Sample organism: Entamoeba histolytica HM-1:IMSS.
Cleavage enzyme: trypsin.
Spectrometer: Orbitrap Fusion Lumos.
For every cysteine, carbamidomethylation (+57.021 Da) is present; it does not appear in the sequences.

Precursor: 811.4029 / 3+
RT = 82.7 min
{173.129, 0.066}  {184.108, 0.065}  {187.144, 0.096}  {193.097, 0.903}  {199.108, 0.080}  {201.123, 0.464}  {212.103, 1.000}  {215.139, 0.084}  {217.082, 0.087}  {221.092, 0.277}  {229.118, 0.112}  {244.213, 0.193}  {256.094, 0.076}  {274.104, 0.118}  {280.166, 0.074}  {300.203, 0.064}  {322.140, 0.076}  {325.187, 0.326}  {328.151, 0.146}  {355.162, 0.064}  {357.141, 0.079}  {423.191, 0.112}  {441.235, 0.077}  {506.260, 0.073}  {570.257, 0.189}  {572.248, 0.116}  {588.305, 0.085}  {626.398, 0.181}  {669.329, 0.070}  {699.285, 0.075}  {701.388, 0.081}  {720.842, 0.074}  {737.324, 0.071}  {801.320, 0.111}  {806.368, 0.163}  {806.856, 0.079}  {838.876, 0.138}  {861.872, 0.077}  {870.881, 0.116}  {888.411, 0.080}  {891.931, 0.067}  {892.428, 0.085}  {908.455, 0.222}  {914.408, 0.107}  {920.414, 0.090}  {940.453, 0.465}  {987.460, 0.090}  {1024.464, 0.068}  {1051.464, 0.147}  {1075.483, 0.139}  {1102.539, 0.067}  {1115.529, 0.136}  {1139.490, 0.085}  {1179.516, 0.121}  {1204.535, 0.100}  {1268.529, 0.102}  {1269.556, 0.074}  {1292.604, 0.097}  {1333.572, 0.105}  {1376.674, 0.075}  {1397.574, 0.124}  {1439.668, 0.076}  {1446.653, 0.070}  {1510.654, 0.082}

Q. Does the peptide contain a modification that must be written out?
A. Yes, the peptide has oxidation on M18.

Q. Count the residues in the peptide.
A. 20 residues long.

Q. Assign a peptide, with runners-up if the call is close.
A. DIPNLPTELFIQHINDSM[Oxidation]YR [0.99]

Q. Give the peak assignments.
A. 201.12 [a2]; 229.12 [b2]; 325.19 [int(IPN)]; 328.15 [int(PTE)]; 423.19 [b4-NH3]; 441.24 [int(LPTE)]; 572.25 [y4]; 588.31 [int(PTELF)]; 701.39 [int(PTELFI)]; 737.32 [y6-CH4SO]; 801.32 [y6]; 891.93 [y14++]; 892.43 [y14++ isotope]; 908.46 [y15-CH4SO++]; 914.41 [y7]; 940.45 [y15++]; 987.46 [y8-CH4SO]; 1051.46 [y8]; 1102.54 [y18++]; 1115.53 [y9-CH4SO]; 1179.52 [y9]; 1292.60 [y10]; 1439.67 [y11]
Probable co-eluting peptide: GYTDGTVETLEEDAM[Oxidation]HVFM[Oxidation]EK (3+), giving 221.09 [b2]; 322.14 [b3]; 570.26 [y4]; 669.33 [y5]; 1024.46 [y8]; 1139.49 [y9]; 1268.53 [y10]; 1397.57 [y11]; 1510.65 [y12]